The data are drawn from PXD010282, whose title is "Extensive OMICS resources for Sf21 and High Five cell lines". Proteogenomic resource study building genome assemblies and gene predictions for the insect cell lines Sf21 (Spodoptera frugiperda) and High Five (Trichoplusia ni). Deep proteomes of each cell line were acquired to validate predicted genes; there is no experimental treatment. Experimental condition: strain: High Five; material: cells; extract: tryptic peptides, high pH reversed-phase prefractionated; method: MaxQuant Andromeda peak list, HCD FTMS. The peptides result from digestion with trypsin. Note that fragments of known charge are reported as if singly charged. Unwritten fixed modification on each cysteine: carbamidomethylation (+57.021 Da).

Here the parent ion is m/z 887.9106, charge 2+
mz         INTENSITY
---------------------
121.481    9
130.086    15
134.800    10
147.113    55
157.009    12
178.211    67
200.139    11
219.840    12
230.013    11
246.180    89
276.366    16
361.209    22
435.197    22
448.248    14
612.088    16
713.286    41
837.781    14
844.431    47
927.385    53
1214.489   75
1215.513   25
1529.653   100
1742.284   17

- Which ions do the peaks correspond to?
  147.113 -> y1, 246.180 -> y2, 361.209 -> y3, 448.248 -> y4, 435.197 -> b3, 713.286 -> b5, 927.385 -> b7, 1214.489 -> b10, 1529.653 -> b13, 130.086 -> y1-NH3

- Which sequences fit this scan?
  RYDYDVDTGEISN[+0.9840]VK
Estimated confidence: high, 99%

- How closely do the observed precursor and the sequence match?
  Calculation gives m/z 887.9101, hence an error of +0.5 ppm.

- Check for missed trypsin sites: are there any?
  Total missed: 1 (after R1).

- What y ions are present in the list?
  y1, y2, y3 and y4.